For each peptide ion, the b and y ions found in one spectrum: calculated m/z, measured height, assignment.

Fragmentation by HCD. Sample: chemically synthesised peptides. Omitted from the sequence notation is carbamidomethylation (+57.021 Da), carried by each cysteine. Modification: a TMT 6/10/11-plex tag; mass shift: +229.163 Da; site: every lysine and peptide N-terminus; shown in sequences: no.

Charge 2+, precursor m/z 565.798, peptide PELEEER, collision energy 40
175.119	999	y1
304.162	290	y2
433.204	90	y3
456.266	250	b2
562.247	30	y4
569.350	160	b3
675.331	100	y5
698.392	569	b4
804.373	30	y6
827.435	110	b5

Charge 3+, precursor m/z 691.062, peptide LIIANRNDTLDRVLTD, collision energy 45
134.045	60	y1
235.092	290	y2
343.254	859	b1
348.177	20	y3
455.805	90	b6(2+)
456.338	999	b2
512.827	40	b7(2+)
569.422	569	b3
570.340	529	b8(2+)
603.346	410	y5
620.864	190	b9(2+)
640.460	290	b4
659.341	30	y11(2+)
677.406	60	b10(2+)
718.373	80	y6
734.920	400	b11(2+)
754.502	120	b5
831.457	80	y7
932.505	250	y8
1047.532	80	y9
1161.575	80	y10
1468.832	40	b11

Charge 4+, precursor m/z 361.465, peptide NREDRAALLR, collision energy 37
175.119	999	y1
236.666	70	y4(2+)
250.661	100	b2(2+)
288.203	619	y2
300.833	170	b5(3+)
315.182	200	b3(2+)
324.512	50	b6(3+)
344.213	150	b1
348.191	160	b7(3+)
350.235	280	y6(2+)
372.696	589	b4(2+)
385.886	40	b8(3+)
401.287	430	y3
407.748	210	y7(2+)
450.746	30	b5(2+)
472.270	90	y8(2+)
472.324	270	y4
521.783	60	b7(2+)
543.361	230	y5
744.384	60	b4

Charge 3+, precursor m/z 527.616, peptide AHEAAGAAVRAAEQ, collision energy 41
147.076	110	y1
219.637	420	b2(2+)
276.119	20	y2
284.158	999	b3(2+)
301.207	240	b1
319.677	649	b4(2+)
355.195	160	b5(2+)
383.706	240	b6(2+)
419.224	70	b7(2+)
438.266	799	b2
454.743	40	b8(2+)
567.309	200	b3
574.294	60	y5
582.328	50	b10(2+)
617.846	10	b11(2+)
638.346	90	b4
653.365	20	b12(2+)
673.363	110	y6
709.383	40	b5
717.886	40	b13(2+)
744.400	250	y7
766.405	40	b6
815.437	150	y8
837.442	10	b7
872.458	330	y9
908.479	10	b8
943.496	220	y10
1014.533	80	y11